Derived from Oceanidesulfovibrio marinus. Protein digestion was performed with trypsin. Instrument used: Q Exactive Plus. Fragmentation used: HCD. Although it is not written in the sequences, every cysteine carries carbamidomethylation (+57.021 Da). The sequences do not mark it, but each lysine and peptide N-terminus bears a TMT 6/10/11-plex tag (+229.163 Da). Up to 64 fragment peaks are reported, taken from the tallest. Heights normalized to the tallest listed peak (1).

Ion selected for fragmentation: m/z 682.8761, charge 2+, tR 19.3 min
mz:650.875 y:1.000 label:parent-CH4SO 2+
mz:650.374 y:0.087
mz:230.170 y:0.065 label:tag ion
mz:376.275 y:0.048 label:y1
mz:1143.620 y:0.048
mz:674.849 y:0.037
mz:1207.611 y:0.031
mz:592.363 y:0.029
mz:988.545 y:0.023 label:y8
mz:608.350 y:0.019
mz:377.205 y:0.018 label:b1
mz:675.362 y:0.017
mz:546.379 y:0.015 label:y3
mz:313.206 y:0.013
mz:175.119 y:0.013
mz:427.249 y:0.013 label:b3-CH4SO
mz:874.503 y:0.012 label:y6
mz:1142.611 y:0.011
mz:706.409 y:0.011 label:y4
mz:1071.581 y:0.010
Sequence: M[Oxidation]GGPACGIK
Certainty: probable, 90%
Molecular formula: C52[13C]8H103N13[15N]2O16S2
Monoisotopic mass: 1363.7358 Da
Mass error: +1.4 ppm
Explained intensity: 79%
Bond coverage: 5 of 8
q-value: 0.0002
Precursor neutral mass: 1363.738 Da